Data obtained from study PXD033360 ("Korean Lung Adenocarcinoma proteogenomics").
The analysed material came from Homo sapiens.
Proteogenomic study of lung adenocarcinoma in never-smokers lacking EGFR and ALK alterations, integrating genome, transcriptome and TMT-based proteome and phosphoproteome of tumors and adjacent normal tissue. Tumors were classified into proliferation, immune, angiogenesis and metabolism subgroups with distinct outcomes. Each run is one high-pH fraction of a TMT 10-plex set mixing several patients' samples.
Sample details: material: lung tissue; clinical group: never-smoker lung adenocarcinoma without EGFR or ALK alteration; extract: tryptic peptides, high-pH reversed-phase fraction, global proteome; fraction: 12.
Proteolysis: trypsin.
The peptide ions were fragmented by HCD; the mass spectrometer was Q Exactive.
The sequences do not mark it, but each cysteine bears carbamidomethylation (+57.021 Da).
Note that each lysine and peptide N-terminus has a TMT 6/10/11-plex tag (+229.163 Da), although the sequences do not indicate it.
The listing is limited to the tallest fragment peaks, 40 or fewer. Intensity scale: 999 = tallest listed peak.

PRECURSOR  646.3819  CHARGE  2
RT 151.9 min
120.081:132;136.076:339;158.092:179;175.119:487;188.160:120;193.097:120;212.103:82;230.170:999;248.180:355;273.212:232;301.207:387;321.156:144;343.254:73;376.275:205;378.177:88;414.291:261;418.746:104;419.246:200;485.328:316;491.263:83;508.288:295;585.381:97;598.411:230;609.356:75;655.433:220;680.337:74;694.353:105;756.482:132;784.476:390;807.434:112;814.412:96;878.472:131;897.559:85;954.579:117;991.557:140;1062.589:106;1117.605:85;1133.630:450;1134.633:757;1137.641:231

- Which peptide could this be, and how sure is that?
  ALALGELGYR
Probability: 0.99

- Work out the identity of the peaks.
  136.076,imm(Y)
158.092,y1-NH3+
175.119,y1+
230.170,intact tag
273.212,a1+
301.207,b1+
321.156,y2-NH3+
378.177,y3-NH3+
414.291,b2+
485.328,b3+
491.263,y4-NH3+
508.288,y4+
598.411,b4+
655.433,b5+
694.353,y6+
756.482,a6+
784.476,b6+
807.434,y7+
878.472,y8+
897.559,b7+
954.579,b8+
991.557,y9+